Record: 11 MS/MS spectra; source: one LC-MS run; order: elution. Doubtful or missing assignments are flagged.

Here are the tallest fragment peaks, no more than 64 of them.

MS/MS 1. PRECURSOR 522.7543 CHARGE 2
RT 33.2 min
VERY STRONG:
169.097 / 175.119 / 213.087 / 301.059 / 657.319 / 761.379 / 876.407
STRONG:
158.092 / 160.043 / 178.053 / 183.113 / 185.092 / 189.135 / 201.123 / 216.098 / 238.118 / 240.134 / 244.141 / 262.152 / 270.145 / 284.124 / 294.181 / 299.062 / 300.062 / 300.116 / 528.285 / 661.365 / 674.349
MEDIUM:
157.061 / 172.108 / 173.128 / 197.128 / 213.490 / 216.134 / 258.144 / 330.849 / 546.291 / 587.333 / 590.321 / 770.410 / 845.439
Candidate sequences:
1. APDSGAE[+14.0157]VER (confidence 0.35)
2. APDSGAEVE[+14.0157]R (confidence 0.35)
3. APDSGAEVER[+14.0157] (confidence 0.15)
Labelled peaks for the first candidate: y1-NH3 = 158.092 | b2 = 169.097 | y1 = 175.119 | internal-SGA = 216.098 | b3 = 284.124 | y4 = 546.291 | y6-NH3 = 657.319 | y6 = 674.349 | y7 = 761.379 | y8 = 876.407

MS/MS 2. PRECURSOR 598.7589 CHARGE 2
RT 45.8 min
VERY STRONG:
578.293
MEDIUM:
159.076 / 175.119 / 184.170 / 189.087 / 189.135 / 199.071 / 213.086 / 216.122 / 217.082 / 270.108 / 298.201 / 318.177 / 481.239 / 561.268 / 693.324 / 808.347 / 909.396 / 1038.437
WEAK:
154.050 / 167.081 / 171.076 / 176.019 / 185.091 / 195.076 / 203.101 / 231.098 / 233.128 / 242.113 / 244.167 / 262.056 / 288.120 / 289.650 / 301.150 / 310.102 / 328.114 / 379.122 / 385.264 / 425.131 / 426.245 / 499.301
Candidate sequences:
1. ASETDDPYER[+14.0157] (confidence 0.50)
2. ASETDDPYE[+14.0157]R (confidence 0.40)
Labelled peaks for the first candidate: b2 = 159.076 | internal-DP-CO = 185.091 | internal-SE-CO = 189.087 | y1 = 189.135 | internal-SE-H2O = 199.071 | internal-ET-CO = 203.101 | internal-DP = 213.086 | internal-SE = 217.082 | internal-ET = 231.098 | b3-H2O = 270.108 | b3 = 288.120 | y2-NH3 = 301.150 | y2 = 318.177 | internal-DDP = 328.114 | y3 = 481.239 | y4-NH3 = 561.268 | y4 = 578.293 | y5 = 693.324 | y6 = 808.347 | y7 = 909.396 | y8 = 1038.437

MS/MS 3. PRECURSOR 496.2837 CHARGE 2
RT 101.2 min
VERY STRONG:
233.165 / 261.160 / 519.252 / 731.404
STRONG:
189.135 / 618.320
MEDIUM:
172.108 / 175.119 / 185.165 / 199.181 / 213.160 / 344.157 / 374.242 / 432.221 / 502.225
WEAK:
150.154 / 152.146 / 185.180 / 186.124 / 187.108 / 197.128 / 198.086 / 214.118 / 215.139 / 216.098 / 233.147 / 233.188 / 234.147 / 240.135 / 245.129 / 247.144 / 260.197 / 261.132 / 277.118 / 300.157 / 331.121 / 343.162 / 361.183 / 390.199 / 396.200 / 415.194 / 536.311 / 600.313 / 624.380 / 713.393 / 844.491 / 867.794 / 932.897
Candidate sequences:
1. FLLVSAGDR[+14.0157] (confidence 0.75)
2. FLLVSAGD[+14.0157]R (confidence 0.10)
Labelled peaks for the first candidate: y1-NH3 = 172.108 | internal-LV-CO = 185.165 | internal-VS = 187.108 | y1 = 189.135 | internal-SAG-H2O = 198.086 | internal-LV = 213.160 | internal-SAG = 216.098 | a2 = 233.165 | b2 = 261.160 | y3-NH3 = 344.157 | y3 = 361.183 | b3 = 374.242 | y4-NH3 = 415.194 | y4 = 432.221 | y5-NH3 = 502.225 | y5 = 519.252 | y6-H2O = 600.313 | y6 = 618.320 | y7-H2O = 713.393 | y7 = 731.404 | y8 = 844.491

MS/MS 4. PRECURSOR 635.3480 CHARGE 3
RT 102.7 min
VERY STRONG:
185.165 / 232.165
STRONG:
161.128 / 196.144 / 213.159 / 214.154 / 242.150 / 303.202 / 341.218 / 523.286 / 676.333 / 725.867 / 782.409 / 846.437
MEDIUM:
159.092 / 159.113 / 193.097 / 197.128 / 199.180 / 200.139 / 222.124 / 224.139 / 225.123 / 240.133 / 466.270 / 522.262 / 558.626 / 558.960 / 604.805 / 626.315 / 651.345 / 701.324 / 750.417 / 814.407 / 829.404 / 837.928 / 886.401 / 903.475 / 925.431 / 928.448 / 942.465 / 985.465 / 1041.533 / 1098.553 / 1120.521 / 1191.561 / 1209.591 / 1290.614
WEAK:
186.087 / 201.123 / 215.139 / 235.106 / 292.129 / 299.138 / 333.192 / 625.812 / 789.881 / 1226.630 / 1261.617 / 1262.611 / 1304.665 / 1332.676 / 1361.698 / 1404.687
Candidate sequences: unknown

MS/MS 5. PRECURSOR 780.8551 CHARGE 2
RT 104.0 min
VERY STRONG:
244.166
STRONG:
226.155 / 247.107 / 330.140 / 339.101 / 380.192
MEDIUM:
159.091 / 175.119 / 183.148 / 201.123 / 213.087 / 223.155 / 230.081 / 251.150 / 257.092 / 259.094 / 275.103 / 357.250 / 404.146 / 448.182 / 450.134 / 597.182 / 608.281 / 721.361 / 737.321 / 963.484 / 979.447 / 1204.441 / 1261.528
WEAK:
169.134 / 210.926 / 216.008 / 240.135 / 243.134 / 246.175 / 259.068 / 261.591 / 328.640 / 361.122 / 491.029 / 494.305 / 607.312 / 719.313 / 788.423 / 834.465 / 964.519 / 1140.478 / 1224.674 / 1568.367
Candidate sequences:
1. [+27.9949]-YM[+15.9949]EENNLEHIPK (confidence 0.40)
Labelled peaks: y2-H2O = 226.155 | y2 = 244.166 | b2-CH4SO = 275.103 | b2 = 339.101 | y3 = 357.250 | internal-LEH = 380.192 | b3-CH4SO = 404.146 | b3-H2O = 450.134 | y4 = 494.305 | b4 = 597.182 | y8 = 964.519 | b9 = 1204.441

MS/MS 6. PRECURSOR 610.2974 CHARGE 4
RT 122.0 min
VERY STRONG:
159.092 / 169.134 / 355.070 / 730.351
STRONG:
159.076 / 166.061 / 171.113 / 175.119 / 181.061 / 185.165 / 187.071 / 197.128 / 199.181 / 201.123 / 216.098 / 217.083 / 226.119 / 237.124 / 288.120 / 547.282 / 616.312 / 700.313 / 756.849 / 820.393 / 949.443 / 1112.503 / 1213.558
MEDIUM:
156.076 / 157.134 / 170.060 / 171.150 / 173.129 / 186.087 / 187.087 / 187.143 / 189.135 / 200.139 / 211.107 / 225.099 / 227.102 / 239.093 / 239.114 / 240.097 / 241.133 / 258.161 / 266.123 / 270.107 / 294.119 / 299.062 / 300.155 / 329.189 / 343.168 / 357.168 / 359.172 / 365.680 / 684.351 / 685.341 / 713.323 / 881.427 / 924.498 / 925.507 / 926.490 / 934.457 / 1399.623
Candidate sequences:
1. AGS[+27.9949]KPFNPVLGETYEC[+57.0215]IREDK (confidence 0.15)
2. [+27.9949]-AGSKPFNPVLGETYEC[+57.0215]IREDK (confidence 0.15)
Labelled peaks for the first candidate: y3-H2O²⁺ = 187.087 | a3 = 216.098 | b5-H2O²⁺ = 226.119 | internal-GET-H2O = 270.107 | internal-GET = 288.120 | internal-LGE = 300.155 | b7-NH3²⁺ = 357.168 | internal-PFN = 359.172 | b7²⁺ = 365.680 | y4 = 547.282 | b6 = 616.312 | y11²⁺ = 700.313 | b7-NH3 = 713.323 | b7 = 730.351 | y12²⁺ = 756.849 | y6 = 820.393 | b9 = 926.490 | y7 = 949.443 | y8 = 1112.503 | y9 = 1213.558 | y11 = 1399.623

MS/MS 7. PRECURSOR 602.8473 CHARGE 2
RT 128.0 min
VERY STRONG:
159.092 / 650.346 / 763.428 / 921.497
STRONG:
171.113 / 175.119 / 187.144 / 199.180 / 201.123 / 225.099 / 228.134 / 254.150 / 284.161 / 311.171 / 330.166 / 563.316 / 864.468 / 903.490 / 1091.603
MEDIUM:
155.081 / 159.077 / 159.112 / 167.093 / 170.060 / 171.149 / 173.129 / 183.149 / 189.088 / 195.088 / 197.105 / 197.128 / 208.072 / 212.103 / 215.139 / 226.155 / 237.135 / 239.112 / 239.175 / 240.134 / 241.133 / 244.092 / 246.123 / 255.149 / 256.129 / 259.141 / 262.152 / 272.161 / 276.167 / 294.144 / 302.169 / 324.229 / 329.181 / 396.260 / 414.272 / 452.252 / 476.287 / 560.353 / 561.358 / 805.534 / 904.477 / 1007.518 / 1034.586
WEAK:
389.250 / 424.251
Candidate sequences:
1. LGLGTLSSSLSR[+14.0157] (confidence 0.45)
Labelled peaks: internal-GT = 159.077 | b2 = 171.113 | internal-LS-CO = 173.129 | internal-TL-CO = 187.144 | internal-TL-H2O = 197.128 | internal-LS = 201.123 | internal-TL = 215.139 | internal-GLG = 228.134 | internal-LGT-H2O = 254.150 | y2-NH3 = 259.141 | internal-LGT = 272.161 | y2 = 276.167 | internal-TLS-H2O = 284.161 | internal-TLS = 302.169 | internal-GLGT = 329.181 | y3 = 389.250 | b5-H2O = 424.251 | y9-H2O²⁺ = 452.252 | y4 = 476.287 | y5 = 563.316 | y6 = 650.346 | y7 = 763.428 | y8 = 864.468 | y9-H2O = 903.490 | y9-NH3 = 904.477 | y9 = 921.497 | y10 = 1034.586 | y11 = 1091.603

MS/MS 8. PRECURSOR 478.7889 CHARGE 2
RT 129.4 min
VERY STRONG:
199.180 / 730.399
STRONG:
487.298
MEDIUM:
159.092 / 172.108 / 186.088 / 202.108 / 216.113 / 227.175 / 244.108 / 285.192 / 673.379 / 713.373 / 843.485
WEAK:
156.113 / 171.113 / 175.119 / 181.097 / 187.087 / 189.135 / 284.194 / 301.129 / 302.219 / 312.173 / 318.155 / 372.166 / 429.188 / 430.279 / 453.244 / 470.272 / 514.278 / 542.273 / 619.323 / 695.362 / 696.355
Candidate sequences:
1. LIGWGQIR[+14.0157] (confidence 0.90)
Labelled peaks: imm W = 159.092 | internal-IG = 171.113 | y1-NH3 = 172.108 | internal-GQ = 186.088 | y1 = 189.135 | a2 = 199.180 | internal-GW-CO = 216.113 | b2 = 227.175 | internal-GW = 244.108 | b3 = 284.194 | y2-NH3 = 285.192 | internal-GWG = 301.129 | y2 = 302.219 | internal-WGQ = 372.166 | internal-GWGQ = 429.188 | y3 = 430.279 | b4 = 470.272 | y4 = 487.298 | y5 = 673.379 | y6-NH3 = 713.373 | y6 = 730.399 | y7 = 843.485

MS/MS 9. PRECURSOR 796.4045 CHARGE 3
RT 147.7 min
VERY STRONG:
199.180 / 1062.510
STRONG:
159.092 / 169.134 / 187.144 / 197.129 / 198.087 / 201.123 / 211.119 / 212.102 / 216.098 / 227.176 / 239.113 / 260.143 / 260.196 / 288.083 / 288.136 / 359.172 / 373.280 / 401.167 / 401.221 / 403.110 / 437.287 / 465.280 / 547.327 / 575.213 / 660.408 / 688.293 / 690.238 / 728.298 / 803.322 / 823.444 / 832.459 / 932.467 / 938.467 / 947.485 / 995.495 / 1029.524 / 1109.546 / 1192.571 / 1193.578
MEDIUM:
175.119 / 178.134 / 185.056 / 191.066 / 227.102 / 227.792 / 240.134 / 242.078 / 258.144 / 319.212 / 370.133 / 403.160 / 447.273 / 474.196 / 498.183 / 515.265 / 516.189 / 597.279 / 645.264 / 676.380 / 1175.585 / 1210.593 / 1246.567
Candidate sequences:
1. AQQGWLVVGTVGC[+57.0215]PGPEISQSSK selected as M+2 (confidence 0.45)
Labelled peaks: imm W = 159.092 | y10²⁺ = 515.265 | y9 = 932.467 | y10 = 1029.524 | y12 = 1246.567

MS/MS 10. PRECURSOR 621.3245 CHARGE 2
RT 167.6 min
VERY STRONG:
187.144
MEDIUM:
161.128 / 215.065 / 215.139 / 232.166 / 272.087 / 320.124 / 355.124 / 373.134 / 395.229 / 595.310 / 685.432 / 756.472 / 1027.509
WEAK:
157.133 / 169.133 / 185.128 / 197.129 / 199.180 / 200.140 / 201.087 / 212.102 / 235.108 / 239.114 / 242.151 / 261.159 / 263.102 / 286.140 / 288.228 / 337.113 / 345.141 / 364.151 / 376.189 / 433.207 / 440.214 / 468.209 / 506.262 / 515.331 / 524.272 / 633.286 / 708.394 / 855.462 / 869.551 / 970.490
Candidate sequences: no peptide assigned

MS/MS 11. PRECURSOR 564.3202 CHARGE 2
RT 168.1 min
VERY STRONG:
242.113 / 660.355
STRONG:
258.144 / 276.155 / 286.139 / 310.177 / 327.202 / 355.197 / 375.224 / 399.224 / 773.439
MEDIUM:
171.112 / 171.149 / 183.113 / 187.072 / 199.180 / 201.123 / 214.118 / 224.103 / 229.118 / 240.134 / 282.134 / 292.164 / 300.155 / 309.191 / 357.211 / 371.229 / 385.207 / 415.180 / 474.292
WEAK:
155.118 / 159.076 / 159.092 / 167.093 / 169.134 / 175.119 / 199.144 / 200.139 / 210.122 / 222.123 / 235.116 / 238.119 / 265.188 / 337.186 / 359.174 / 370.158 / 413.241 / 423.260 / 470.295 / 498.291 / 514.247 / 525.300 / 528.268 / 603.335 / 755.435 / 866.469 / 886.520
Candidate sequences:
1. [+27.9949]-VNILGEVVEK (confidence 0.85)
Labelled peaks: internal-GE-CO = 159.076 | internal-LG = 171.112 | internal-VV-CO = 171.149 | internal-GE = 187.072 | internal-VV = 199.144 | internal-EV-CO = 201.123 | a2 = 214.118 | b2-H2O = 224.103 | internal-EV = 229.118 | b2 = 242.113 | y2-H2O = 258.144 | y2 = 276.155 | internal-GEV = 286.139 | internal-LGE = 300.155 | a3 = 327.202 | b3-H2O = 337.186 | b3 = 355.197 | y3-H2O = 357.211 | y3 = 375.224 | internal-GEVV = 385.207 | internal-LGEV = 399.224 | internal-ILGE = 413.241 | y4 = 474.292 | b5 = 525.300 | y5 = 603.335 | y6 = 660.355 | y7-H2O = 755.435 | y7 = 773.439 | y8 = 886.520

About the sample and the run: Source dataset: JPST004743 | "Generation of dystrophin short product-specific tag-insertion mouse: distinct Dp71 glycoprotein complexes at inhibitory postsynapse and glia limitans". The sample was prepared from Mus musculus. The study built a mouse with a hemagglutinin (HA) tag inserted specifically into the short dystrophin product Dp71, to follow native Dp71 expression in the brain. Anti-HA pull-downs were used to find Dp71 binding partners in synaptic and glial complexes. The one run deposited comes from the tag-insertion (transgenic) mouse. The digest was prepared with trypsin. The peptide ions were fragmented by HCD; the mass spectrometer was Q Exactive.